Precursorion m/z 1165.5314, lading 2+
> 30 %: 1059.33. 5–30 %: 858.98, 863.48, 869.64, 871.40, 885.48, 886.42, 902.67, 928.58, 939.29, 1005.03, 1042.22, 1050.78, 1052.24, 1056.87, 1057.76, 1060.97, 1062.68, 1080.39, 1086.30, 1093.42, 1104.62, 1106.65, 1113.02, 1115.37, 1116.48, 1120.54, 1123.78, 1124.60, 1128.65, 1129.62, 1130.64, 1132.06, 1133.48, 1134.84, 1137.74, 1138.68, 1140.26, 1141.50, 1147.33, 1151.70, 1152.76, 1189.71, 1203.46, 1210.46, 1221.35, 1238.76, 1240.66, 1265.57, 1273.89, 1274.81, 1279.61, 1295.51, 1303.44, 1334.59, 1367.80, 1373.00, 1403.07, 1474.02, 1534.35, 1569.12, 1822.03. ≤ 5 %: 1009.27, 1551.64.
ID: NVPLQASM[Oxidation]TVTDEPGYYEDGK
P(correct): 90%
PTMs: oxidation on M8
Elemental formula: C100H152N24O38S
Monoisotopic mass: 2329.0420 Da
Precursor error: +2.7 ppm
Matched intensity: 28%
Cleavages seen: 4 of 20
Fragment annotation: 928.58 = y8, 1373.00 = y12, 1474.02 = y13, 1059.33 = y19^2+, 1403.07 = b13, 1057.76 = y9 or b10, 1273.89 = y11 or b12

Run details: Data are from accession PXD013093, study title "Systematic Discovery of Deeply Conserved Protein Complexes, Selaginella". Species sampled: Selaginella moellendorffii. Sample conditions: run type: fraction series; material: green tissue; extract: native protein extract, size exclusion chromatography; fraction: SEC fraction 12. Peptides were produced with trypsin as the protease. Recorded on Orbitrap Fusion Lumos. The fragment scans are low resolution (about ±0.5 m/z).